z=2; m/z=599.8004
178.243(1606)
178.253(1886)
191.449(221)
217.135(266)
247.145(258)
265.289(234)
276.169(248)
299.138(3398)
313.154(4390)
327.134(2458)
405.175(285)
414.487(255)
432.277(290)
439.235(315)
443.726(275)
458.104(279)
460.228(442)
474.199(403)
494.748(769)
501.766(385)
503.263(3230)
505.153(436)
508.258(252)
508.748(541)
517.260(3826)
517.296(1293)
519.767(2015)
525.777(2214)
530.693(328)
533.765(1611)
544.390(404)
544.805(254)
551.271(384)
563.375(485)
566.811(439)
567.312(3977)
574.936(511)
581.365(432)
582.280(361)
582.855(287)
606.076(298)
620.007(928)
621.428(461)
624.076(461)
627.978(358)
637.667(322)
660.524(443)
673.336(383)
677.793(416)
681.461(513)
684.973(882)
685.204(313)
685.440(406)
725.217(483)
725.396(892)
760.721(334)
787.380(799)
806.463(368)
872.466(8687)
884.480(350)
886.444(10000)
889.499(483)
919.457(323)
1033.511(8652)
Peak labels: 313.154 [y2] | 725.396 [y6] | 872.466 [y7] | 327.134 [b2] | 474.199 [b3] | 673.336 [b5] | 787.380 [b6] | 886.444 [b7] | 443.726 [b7(2+)] | 1033.511 [b8] | 517.260 [b8(2+)] | 508.258 [b8-H2O(2+)] | 508.748 [b8-NH3(2+)] | 299.138 [a2] | 247.145 [int. VF] | 276.169 [int. FK] | 439.235 [int. YFK]
Rank 1: YYFKANVFF 99%
Calculated mass: 1197.5859 Da | Error: +0.3 ppm | Backbone bonds with an ion: 6 of 8 | Protein: Actin-related protein 2/3 complex subunit 3 (ARPC3, O15145) | Location: 47-55 | Organism: Homo sapiens | Residues whose order the peaks leave open: K4-A5

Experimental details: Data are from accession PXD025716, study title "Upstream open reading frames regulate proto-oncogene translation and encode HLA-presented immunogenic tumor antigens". The biological material was derived from Homo sapiens. HLA class I immunoaffinity purification with pan-HLA antibody W6/32 from CD34-enriched progenitor cells; peptides separated on 25 cm PepMap nano-LC column, 90 min gradient, Orbitrap Fusion Lumos, data-dependent top-speed CID, m/z 400–650. The sample: material: CD34-enriched hematopoietic progenitor cells from mobilized blood; clinical group: benign (no hematological malignancy); extract: HLA class I peptides (W6/32 immunoaffinity); method: nano-LC-MS/MS, Orbitrap Fusion Lumos, CID, positive. No enzymatic digestion preceded the measurement of these peptides. The data were collected using CID fragmentation.